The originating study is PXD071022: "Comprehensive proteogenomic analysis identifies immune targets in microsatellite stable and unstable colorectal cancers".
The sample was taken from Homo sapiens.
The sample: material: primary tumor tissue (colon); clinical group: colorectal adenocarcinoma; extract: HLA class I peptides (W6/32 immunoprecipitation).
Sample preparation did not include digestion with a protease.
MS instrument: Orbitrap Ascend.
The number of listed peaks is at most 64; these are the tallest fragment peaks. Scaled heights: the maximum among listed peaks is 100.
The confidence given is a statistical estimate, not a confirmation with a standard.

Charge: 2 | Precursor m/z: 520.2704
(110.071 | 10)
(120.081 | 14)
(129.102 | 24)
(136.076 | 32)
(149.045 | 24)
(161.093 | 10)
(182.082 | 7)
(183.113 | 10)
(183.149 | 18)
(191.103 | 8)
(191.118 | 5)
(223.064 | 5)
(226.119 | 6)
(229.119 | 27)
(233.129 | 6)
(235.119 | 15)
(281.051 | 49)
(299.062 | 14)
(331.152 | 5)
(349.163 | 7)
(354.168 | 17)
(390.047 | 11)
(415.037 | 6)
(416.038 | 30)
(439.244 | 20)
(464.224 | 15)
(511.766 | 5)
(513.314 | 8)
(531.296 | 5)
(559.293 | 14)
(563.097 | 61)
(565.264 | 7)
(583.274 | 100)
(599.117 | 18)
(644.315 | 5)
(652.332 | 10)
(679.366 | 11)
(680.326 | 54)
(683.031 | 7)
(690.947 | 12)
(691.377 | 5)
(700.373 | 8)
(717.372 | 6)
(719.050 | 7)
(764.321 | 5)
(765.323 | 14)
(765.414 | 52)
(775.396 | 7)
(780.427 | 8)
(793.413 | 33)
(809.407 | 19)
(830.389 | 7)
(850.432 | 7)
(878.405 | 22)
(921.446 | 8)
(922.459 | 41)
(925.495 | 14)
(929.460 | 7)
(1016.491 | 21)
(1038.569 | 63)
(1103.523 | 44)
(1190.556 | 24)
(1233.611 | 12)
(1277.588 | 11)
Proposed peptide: HPHPNPIEV
Match confidence: 0.99
Modified residues: none | Monoisotopic mass: 1038.5247 Da | Precursor error: +1.5 ppm | Explained intensity: 33% | Source protein: WD repeat and FYVE domain-containing protein 3 (WDFY3, Q8IZQ1) | Taxon: Homo sapiens | Neutral mass: 1038.526 Da | Residues whose order the peaks leave open: H1-P2, H3-N5
Annotated peaks:
(110.071 | 10) "immonium H"
(120.081 | 14) "?"
(129.102 | 24) "?"
(136.076 | 32) "?"
(149.045 | 24) "?"
(161.093 | 10) "?"
(182.082 | 7) "?"
(183.113 | 10) "?"
(183.149 | 18) "?"
(191.103 | 8) "?"
(191.118 | 5) "?"
(223.064 | 5) "?"
(226.119 | 6) "?"
(229.119 | 27) "y2-H2O"
(233.129 | 6) "?"
(235.119 | 15) "b2"
(281.051 | 49) "?"
(299.062 | 14) "?"
(331.152 | 5) "?"
(349.163 | 7) "int. HPN"
(354.168 | 17) "b3-H2O"
(390.047 | 11) "?"
(415.037 | 6) "?"
(416.038 | 30) "?"
(439.244 | 20) "?"
(464.224 | 15) "?"
(511.766 | 5) "?"
(513.314 | 8) "?"
(531.296 | 5) "?"
(559.293 | 14) "?"
(563.097 | 61) "?"
(565.264 | 7) "b5-H2O"
(583.274 | 100) "b5"
(599.117 | 18) "?"
(644.315 | 5) "?"
(652.332 | 10) "a6"
(679.366 | 11) "?"
(680.326 | 54) "b6"
(683.031 | 7) "?"
(690.947 | 12) "?"
(691.377 | 5) "?"
(700.373 | 8) "?"
(717.372 | 6) "?"
(719.050 | 7) "?"
(764.321 | 5) "?"
(765.323 | 14) "?"
(765.414 | 52) "a7"
(775.396 | 7) "b7-H2O"
(780.427 | 8) "?"
(793.413 | 33) "b7"
(809.407 | 19) "?"
(830.389 | 7) "?"
(850.432 | 7) "?"
(878.405 | 22) "?"
(921.446 | 8) "?"
(922.459 | 41) "b8"
(925.495 | 14) "?"
(929.460 | 7) "?"
(1016.491 | 21) "?"
(1038.569 | 63) "?"
(1103.523 | 44) "?"
(1190.556 | 24) "?"
(1233.611 | 12) "?"
(1277.588 | 11) "?"